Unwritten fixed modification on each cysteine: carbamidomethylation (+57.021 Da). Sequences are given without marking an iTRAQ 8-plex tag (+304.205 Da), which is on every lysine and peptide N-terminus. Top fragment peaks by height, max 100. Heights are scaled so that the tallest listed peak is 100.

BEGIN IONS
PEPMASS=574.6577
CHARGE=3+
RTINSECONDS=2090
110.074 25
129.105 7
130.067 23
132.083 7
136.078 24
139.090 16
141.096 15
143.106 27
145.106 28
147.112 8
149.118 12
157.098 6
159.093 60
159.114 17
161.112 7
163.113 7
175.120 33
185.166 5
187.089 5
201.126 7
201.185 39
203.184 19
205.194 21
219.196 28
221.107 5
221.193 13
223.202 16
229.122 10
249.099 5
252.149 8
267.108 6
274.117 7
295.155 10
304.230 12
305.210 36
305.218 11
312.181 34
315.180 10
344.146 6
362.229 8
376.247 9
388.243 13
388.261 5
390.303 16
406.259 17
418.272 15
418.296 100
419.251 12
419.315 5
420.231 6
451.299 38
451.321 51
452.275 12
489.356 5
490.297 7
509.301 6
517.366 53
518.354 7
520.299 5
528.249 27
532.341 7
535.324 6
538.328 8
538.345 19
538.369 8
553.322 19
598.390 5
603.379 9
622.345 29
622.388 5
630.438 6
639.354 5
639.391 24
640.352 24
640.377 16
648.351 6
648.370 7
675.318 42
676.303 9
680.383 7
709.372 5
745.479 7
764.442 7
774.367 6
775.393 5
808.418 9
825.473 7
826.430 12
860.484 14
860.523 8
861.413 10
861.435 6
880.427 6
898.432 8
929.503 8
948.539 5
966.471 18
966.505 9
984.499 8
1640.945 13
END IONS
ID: TFSWASVTSK
P(correct): 99%
PTMs: only the fixed ones; Theoretical neutral mass: 1720.9609 Da; Precursor mass error: -5.6 ppm; Intensity explained: 13%; Backbone bonds with an ion: 7 of 9; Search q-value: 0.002; Species: Felis catus; Measured neutral mass: 1720.951 Da; Order taken from the database: A5-S6, S9-K10
Peaks accounted for:
y2 538.345
y3 639.391
b1 406.259
b2 553.322
b3 640.352
b4 826.430
b6 984.499
b3-H2O 622.345
b4-H2O 808.418
intact tag 305.210

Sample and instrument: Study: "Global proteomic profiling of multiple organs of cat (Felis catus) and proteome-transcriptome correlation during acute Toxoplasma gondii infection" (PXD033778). The sample was taken from Felis catus. Recorded for this sample: time: 7 days post-infection. Digestion: trypsin. MS used: TripleTOF 5600.